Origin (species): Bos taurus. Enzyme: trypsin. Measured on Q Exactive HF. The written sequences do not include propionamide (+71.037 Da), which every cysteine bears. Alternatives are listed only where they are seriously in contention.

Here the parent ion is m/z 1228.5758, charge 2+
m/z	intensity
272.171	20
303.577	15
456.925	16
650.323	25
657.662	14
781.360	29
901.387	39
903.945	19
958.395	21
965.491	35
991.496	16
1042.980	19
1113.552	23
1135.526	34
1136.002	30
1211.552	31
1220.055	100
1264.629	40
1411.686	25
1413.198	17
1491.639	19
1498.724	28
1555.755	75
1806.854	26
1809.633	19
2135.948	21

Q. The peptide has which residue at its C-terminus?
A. Arginine (R)

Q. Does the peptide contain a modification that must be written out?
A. No, none to report.

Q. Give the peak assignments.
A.
272.17 y_2
650.32 y_5
781.36 y_6
901.39 b_8
903.95 y_16(2+)
958.40 b_9
965.49 y_8
1042.98 y_18(2+)
1135.53 y_20(2+)
1220.06 p-NH3(2+)
1264.63 y_11
1411.69 y_12
1491.64 b_14
1498.72 y_13
1555.76 y_14
1806.85 y_16

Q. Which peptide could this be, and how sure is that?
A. SVGQYDNHGSFGELALMYNTPR (90%)

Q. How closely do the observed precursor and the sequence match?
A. The theoretical value, m/z 1228.5686, yields a relative error of +5.9 ppm.